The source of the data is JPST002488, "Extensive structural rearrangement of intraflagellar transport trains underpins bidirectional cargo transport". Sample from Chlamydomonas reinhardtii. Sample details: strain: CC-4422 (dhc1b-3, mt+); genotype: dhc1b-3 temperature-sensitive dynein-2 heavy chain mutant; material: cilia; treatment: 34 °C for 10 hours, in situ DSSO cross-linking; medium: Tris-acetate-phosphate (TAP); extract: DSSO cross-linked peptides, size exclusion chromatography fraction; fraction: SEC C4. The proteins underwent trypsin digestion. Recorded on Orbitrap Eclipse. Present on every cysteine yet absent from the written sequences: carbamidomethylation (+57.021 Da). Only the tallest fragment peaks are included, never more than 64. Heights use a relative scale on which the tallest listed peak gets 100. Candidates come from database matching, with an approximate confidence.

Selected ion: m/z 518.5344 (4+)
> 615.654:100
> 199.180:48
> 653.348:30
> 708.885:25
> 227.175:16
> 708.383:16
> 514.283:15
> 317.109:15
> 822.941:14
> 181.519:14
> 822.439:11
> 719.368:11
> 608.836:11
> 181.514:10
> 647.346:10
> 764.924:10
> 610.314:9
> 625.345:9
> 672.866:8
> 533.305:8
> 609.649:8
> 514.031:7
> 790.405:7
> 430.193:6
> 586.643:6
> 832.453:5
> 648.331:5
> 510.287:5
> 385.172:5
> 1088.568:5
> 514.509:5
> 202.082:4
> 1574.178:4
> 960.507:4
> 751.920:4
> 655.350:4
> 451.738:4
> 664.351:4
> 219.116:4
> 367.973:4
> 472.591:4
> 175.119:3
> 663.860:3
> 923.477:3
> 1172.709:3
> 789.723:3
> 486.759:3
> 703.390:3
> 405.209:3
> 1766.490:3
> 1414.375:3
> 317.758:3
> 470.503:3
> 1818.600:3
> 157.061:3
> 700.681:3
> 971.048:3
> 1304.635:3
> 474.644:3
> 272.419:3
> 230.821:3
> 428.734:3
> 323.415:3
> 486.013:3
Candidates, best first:
1. LLSNDIAQKQQIADKTER	high, 99%
Modified residues: none; Molecular formula: C87H151N27O31; Calculated monoisotopic mass: 2070.1069 Da; Mass error: +0.8 ppm; Share of listed intensity explained: 72%; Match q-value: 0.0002; Source protein: Dynein axonemal heavy chain 7 (CHLRE_05g244250v5, A0A2K3DSC5); Location: 3454-3471
Labelled peaks:
175.119: y1
199.180: a2
202.082: internal SN
227.175: b2
317.109: internal SND
405.209: y3
430.193: internal LSND
472.591: y12^3
510.287: y13^3
514.031: precursor-H2O^4
514.283: precursor-NH3^4
533.305: y4
586.643: y15^3
608.836: y10^2
615.654: y16^3
648.331: y5
653.348: y17^3
663.860: y11-H2O^2
664.351: y11-NH3^2
672.866: y11^2
703.390: b13-H2O^2
708.383: y12^2
708.885: y12^2+i
719.368: y6
764.924: y13^2
822.439: y14^2
822.941: y14^2+i
832.453: y7
960.507: y8
1088.568: y9